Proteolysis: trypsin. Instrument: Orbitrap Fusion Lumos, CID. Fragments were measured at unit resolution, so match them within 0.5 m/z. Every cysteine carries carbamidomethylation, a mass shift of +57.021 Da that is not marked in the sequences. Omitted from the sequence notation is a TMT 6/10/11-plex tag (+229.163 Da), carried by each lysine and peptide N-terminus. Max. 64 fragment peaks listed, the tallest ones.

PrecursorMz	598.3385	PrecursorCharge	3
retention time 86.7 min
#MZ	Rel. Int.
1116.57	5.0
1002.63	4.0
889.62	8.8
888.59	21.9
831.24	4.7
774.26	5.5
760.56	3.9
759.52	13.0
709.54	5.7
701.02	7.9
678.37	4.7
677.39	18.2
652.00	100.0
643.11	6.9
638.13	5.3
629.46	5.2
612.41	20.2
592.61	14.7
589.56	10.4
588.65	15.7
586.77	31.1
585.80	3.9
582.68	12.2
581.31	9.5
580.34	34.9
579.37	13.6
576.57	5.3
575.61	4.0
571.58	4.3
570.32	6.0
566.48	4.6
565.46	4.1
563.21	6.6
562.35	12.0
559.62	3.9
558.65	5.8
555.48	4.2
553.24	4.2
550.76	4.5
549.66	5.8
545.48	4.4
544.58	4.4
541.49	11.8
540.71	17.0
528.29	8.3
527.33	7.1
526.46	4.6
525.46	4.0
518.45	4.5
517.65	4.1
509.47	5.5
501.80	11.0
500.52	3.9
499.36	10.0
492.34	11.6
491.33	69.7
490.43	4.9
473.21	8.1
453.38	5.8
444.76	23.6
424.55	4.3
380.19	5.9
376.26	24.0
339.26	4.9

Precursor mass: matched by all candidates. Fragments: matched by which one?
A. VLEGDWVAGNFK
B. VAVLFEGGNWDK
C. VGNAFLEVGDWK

B, that is, VAVLFEGGNWDK. Looking at matched b and y ions, we get 3 for A, 13 for B and 8 for C.

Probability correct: 99%
Peak annotations:
* 376.26 = y1
* 453.38 = y6^2
* 473.21 = b7^2 or y2-H2O
* 491.33 = y2
* 492.34 = y2 iso1
* 499.36 = b3
* 500.52 = b3 iso1
* 501.80 = b8^2
* 592.61 = parent-H2O^3
* 612.41 = b4
* 652.00 = b10^2
* 677.39 = y3
* 678.37 = y3 iso1
* 709.54 = b11^2
* 759.52 = b5
* 760.56 = b5 iso1
* 888.59 = b6
* 889.62 = b6 iso1
* 1002.63 = b8
* 1116.57 = b9